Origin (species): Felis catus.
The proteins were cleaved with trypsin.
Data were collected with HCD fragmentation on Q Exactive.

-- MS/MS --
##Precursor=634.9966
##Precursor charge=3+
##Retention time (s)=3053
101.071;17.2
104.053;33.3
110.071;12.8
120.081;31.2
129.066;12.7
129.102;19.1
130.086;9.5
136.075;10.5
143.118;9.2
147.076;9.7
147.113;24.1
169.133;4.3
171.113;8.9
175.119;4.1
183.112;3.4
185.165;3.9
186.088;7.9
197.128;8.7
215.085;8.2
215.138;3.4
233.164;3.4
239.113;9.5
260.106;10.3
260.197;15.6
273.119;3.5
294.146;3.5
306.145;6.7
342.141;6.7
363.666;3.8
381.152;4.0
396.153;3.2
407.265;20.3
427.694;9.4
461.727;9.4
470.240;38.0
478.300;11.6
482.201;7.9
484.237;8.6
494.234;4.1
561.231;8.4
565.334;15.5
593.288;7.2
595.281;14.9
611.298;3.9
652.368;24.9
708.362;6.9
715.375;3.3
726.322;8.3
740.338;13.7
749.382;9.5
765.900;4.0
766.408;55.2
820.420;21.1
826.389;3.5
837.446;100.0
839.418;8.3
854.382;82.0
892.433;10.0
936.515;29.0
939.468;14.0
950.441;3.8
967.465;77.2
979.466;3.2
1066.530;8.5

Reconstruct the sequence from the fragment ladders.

The uncharged mass of the precursor at m/z 634.9966 (3+) is 1901.968 Da.

y series, reading in from the C-terminus, initial value water plus a proton (19.018):
y1 147.113: +128.095 = K
y2 260.197: +113.084 = L/I
y3 407.265: +147.068 = F
y4 478.300: +71.035 = A
y5 565.334: +87.034 = S
y6 652.368: +87.034 = S
y7 766.408: +114.040 = N
y8 837.446: +71.038 = A
y9 936.515: +99.069 = V
Subtracting the last y ion from MH+: 966.46 = a stretch of undetermined residues

Series: b; read from: N-terminus; start: a proton (1.007):
b 129.066: +128.059 = a gap, perhaps Q, or A + G
b 260.106: +131.040 = M
b 611.298: +351.192 = a stretch of undetermined residues
b 740.338: +129.040 = E
b 854.382: +114.044 = N
b 967.465: +113.083 = L/I
b 1066.530: +99.065 = V

So far the sequence reads {128.059}M{351.192}ENLVANSSAFLK, with masses in place of the unread parts. L stands for leucine or isoleucine, which have the same mass.

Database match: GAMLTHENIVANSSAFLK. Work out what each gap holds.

GA weighs 128.059, for the gap of 128.059.
LTH weighs 351.191, for the gap of 351.192.
The peptide's calculated mass is 1901.967 Da.

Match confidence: 99%
Peak annotations: 837.446: y8, 854.382: b8, 967.465: b9, 766.408: y7, 104.053: Imm-M, 120.081: Imm-F, 936.515: y9, 652.368: y6, 147.113: y1, 820.420: y8-NH3, 407.265: y3, 129.102: y1-H2O, 101.071: a2, 260.197: y2, 565.334: y5, 939.468: a9, 740.338: b7, 110.071: Imm-H, 129.066: b2, 478.300: y4, 260.106: b3, 749.382: y7-NH3, 130.086: y1-NH3, 239.113: int TH, 427.694: b8(2+), 143.118: int VA-CO, 171.113: int VA, 197.128: int LT-H2O, 484.237: b9(2+), 1066.530: b10, 186.088: int AN, 482.201: int THEN, 593.288: b6-H2O, 306.145: int SAF, 494.234: int HENI, 765.900: y14(2+), 381.152: int HEN, 611.298: b6, 950.441: b9-NH3, 826.389: a8, 273.119: int ANS, 215.138: int LT, 715.375: y13(2+)